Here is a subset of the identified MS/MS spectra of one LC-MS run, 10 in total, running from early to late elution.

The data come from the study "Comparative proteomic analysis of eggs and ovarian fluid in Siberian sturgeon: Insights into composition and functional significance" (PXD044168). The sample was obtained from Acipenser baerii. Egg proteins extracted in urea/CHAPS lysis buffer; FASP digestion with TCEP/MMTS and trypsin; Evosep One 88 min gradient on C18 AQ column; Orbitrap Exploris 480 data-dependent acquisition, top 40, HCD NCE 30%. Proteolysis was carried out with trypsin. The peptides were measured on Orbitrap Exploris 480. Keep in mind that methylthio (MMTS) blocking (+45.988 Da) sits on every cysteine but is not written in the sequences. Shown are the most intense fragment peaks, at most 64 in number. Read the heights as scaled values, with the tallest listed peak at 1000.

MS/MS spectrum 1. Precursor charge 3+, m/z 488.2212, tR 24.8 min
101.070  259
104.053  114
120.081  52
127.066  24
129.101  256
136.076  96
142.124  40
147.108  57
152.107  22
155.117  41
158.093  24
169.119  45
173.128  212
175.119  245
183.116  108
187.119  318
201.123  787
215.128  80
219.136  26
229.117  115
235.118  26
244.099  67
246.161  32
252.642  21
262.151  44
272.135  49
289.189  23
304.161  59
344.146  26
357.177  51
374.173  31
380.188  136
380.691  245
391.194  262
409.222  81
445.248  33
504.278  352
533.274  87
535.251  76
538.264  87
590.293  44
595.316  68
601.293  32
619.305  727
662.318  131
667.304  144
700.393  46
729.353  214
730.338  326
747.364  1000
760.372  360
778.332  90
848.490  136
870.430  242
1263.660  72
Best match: GDKYAMQEEFSR isolated at M+2, probability 90%
Mods: none; Intensity explained: 16%
Peak annotations:
- y1 +R, 175.119
- y2 +S, 262.151
- y3 +F, 409.222
- y4 +E, 538.264
- y5 +E, 667.304
- b5, 535.251
- y1-NH3, 158.093
- y6-NH3, 778.332
- imm. Q, 101.070
- imm. M, 104.053
- imm. F, 120.081
- imm. Y, 136.076

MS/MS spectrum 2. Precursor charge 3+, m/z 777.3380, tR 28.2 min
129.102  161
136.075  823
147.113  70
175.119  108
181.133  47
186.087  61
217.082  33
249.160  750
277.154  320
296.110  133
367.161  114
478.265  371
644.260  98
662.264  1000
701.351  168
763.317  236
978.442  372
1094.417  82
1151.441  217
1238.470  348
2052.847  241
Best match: YLATDKDGNISGDSETPGPDCK isolated at M+1, probability 90%
Mods: only the fixed ones; Intensity explained: 87%
Peak annotations:
- y1 +K, 147.113
- y2 +C, 296.110
- y6, 662.264
- y7 +T, 763.317
- y10 +DSE, 1094.417
- y11 +G, 1151.441
- y12 +S, 1238.470
- y20, 2052.847
- b2 +YL, 277.154
- b9, 978.442
- y1-H2O, 129.102
- y6-H2O, 644.260
- a2, 249.160
- int. TD, 217.082
- int. PGPD, 367.161
- imm. Y, 136.075

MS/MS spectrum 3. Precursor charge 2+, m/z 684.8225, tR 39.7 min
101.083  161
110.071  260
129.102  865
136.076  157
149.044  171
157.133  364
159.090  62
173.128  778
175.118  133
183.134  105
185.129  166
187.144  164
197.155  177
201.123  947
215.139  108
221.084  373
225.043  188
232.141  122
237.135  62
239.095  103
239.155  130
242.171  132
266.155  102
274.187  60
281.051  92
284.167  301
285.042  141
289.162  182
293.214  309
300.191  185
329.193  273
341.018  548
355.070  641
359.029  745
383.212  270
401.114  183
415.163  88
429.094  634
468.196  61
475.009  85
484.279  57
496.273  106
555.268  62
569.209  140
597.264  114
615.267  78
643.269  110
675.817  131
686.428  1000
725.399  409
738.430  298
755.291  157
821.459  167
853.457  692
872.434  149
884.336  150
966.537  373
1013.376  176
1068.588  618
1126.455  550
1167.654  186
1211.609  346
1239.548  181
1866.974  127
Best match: KILEEWGESCK isolated at M+1, probability 90%
Mods: only the fixed ones; Intensity explained: 14%
Peak annotations:
- y5, 569.209
- y6 +W, 755.291
- y7 +E, 884.336
- y8 +E, 1013.376
- y9 +L, 1126.455
- y10 +I, 1239.548
- y1-H2O, 129.102
- p-NH3²⁺, 675.817
- imm. W, 159.090

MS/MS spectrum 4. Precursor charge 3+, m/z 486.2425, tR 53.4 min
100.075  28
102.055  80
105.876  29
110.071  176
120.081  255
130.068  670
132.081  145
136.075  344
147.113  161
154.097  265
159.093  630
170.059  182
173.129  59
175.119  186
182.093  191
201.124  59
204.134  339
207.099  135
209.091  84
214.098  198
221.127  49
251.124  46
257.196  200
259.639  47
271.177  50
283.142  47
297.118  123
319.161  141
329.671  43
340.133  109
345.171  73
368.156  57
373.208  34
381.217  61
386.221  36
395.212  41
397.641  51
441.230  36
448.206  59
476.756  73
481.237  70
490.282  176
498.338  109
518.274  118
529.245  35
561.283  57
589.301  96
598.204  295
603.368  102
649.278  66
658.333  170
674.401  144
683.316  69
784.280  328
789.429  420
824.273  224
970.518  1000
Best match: QPMFYSLAHFSK isolated at M+1, probability 99%
Mods: none; Intensity explained: 24%
Peak annotations:
- y1 +K, 147.113
- y3 +FS, 381.217
- y4 +H, 518.274
- y4²⁺, 259.639
- y5 +A, 589.301
- y7 +SL, 789.429
- y7²⁺, 395.212
- y8²⁺ +Y, 476.756
- y4-NH3²⁺, 251.124
- b2-NH3, 209.091
- b3-NH3, 340.133
- b5-H2O, 649.278
- b9-H2O²⁺, 529.245
- imm. H, 110.071
- imm. F, 120.081
- imm. Y, 136.075

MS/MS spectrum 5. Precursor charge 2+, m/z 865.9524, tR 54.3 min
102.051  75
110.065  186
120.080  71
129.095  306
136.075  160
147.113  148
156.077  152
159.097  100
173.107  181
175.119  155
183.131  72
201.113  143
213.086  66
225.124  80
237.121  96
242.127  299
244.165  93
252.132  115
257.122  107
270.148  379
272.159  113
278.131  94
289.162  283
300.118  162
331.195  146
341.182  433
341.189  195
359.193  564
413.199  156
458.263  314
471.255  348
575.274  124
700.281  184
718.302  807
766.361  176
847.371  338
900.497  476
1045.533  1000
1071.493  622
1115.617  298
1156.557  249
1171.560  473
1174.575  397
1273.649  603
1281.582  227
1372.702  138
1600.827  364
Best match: VSTAVVEPYNSILTTH, probability 90%
Mods: none; Intensity explained: 40%
Peak annotations:
- y1 +H, 156.077
- y2 +T, 257.122
- y4 +LT, 471.255
- y9, 1045.533
- y10 +E, 1174.575
- y11 +V, 1273.649
- y12 +V, 1372.702
- b4, 359.193
- b5 +V, 458.263
- y10-H2O, 1156.557
- b3-H2O, 270.148
- b4-H2O, 341.182
- int. TAV, 272.159
- imm. Y, 136.075

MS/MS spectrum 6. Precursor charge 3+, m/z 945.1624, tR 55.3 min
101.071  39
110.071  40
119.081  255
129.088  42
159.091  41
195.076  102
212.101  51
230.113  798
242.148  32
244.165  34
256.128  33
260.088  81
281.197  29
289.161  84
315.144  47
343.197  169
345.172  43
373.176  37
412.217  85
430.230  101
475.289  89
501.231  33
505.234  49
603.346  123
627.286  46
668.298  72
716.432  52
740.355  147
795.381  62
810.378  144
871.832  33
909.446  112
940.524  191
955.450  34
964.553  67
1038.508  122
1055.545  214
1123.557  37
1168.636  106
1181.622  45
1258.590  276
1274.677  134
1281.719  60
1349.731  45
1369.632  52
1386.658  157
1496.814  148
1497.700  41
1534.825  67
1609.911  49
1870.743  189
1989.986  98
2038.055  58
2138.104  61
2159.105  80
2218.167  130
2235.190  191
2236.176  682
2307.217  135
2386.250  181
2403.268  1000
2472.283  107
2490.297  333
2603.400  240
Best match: TQLSPAPTGSFHISQLLN(deam)SHIQTQVK, probability 99%
Mods: deamidation on N18; Intensity explained: 43%
Peak annotations:
- y4, 475.289
- y5 +Q, 603.346
- y6 +I, 716.432
- y8 +SH, 940.524
- y9 +N(deam), 1055.545
- y10 +L, 1168.636
- y11 +L, 1281.719
- y13 +SQ, 1496.814
- y14 +I, 1609.911
- y18, 2038.055
- y20 +PT, 2236.176
- y21 +A, 2307.217
- b2 +TQ, 230.113
- b3 +L, 343.197
- b4 +S, 430.230
- y20-H2O, 2218.167
- y22-H2O, 2386.250
- b2-H2O, 212.101
- b4-H2O, 412.217
- int. QL, 242.148
- int. SPA, 256.128
- int. PTGSFH, 627.286
- imm. Q, 101.071
- imm. H, 110.071

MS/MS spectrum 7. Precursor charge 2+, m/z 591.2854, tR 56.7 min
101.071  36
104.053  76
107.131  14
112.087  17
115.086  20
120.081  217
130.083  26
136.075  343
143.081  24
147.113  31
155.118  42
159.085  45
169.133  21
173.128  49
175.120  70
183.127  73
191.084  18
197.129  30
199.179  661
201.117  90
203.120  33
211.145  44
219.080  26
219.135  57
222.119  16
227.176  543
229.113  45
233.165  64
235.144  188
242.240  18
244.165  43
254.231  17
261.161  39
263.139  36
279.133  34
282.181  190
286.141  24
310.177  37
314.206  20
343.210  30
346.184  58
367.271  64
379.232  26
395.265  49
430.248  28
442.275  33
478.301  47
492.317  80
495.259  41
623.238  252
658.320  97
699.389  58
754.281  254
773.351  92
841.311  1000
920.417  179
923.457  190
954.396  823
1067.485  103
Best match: LLISMCQGNR isolated at M+1, probability 99%
Mods: only the fixed ones; Intensity explained: 58%
Peak annotations:
- y1 +R, 175.120
- y3 +GN, 346.184
- y5 +CQ, 623.238
- y6 +M, 754.281
- y7 +S, 841.311
- y8 +I, 954.396
- y9 +L, 1067.485
- b2 +LL, 227.176
- a2, 199.179
- int. SM-CO, 191.084
- int. SM, 219.080
- int. LIS, 314.206
- imm. Q, 101.071
- imm. M, 104.053
- imm. R-NH3, 112.087

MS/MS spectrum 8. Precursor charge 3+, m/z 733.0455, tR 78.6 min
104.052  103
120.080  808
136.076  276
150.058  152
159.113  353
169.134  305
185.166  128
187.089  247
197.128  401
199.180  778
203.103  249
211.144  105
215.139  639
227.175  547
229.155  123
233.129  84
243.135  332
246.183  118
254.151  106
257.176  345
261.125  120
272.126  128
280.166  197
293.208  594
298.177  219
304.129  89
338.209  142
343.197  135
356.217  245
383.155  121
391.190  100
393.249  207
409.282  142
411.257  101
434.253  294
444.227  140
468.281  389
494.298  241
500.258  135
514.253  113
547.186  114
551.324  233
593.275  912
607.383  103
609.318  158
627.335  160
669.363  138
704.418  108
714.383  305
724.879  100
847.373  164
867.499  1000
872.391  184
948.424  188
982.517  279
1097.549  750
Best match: EILVGDVGESVDDPYLTFVK isolated at M+2, probability 99%
Mods: none; Intensity explained: 53%
Peak annotations:
- y2 +VK, 246.183
- y3 +F, 393.249
- y3²⁺, 197.128
- y4 +T, 494.298
- y5 +L, 607.383
- y7 +PY, 867.499
- y7²⁺, 434.253
- y8 +D, 982.517
- y9 +D, 1097.549
- b2 +EI, 243.135
- b3 +L, 356.217
- b6 +VGD, 627.335
- y2-NH3, 229.155
- b3-H2O, 338.209
- b6-H2O, 609.318
- a2, 215.139
- int. IL-CO, 199.180
- int. IL, 227.175
- int. PY-CO, 233.129
- int. PY, 261.125
- int. VGD, 272.126
- imm. F, 120.080
- imm. Y, 136.076

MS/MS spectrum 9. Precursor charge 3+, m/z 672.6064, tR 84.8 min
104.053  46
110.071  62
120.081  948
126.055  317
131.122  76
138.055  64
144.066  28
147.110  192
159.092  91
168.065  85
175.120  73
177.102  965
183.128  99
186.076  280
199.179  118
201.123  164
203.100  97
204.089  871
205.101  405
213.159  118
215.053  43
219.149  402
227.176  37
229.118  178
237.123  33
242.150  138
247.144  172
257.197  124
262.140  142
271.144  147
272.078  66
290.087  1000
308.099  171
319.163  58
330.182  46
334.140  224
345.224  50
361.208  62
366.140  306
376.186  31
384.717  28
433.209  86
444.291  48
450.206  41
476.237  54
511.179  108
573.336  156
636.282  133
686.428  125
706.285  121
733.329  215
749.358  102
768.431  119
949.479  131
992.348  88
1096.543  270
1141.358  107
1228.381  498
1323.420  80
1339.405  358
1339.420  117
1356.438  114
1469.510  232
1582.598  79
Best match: GFEVILQSCCHDDDVDK isolated at M+1, probability 99%
Mods: only the fixed ones; Intensity explained: 40%
Peak annotations:
- y1 +K, 147.110
- y2 +D, 262.140
- y3 +V, 361.208
- y4 +D, 476.237
- y6 +DD, 706.285
- y8 +CH, 992.348
- y9 +C, 1141.358
- y10 +S, 1228.381
- y11 +Q, 1356.438
- y12 +L, 1469.510
- y13 +I, 1582.598
- b2 +GF, 205.101
- b3 +E, 334.140
- b4 +V, 433.209
- y11-NH3, 1339.405
- a2, 177.102
- int. FEV, 376.186
- imm. H, 110.071
- imm. F, 120.081

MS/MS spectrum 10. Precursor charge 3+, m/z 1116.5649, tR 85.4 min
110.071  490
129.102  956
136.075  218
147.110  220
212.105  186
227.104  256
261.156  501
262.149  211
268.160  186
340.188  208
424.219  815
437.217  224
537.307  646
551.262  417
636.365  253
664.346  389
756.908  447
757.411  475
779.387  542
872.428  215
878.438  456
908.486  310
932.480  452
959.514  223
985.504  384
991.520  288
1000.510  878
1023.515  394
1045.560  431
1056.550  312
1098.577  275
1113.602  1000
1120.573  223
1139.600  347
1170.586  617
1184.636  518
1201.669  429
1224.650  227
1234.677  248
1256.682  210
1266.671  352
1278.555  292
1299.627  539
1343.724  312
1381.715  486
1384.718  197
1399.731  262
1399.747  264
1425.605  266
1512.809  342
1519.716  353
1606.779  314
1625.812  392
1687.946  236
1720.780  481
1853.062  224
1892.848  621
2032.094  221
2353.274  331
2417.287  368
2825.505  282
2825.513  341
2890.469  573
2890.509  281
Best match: KPPTFGDASVIATNLINSGYEFDQGSVIYNK isolated at M+2, probability 99%
Mods: none; Intensity explained: 44%
Peak annotations:
- y1 +K, 147.110
- y2 +N, 261.156
- y3 +Y, 424.219
- y4 +I, 537.307
- y5 +V, 636.365
- y8 +QGS, 908.486
- y9 +D, 1023.515
- y10 +F, 1170.586
- y11 +E, 1299.627
- y13 +GY, 1519.716
- y15 +NS, 1720.780
- b10, 1000.510
- b11 +I, 1113.602
- b12 +A, 1184.636
- b14 +TN, 1399.731
- b15 +L, 1512.809
- b15²⁺, 756.908
- y1-H2O, 129.102
- b14-H2O, 1381.715
- imm. Y, 136.075
- b15²⁺ iso1, 757.411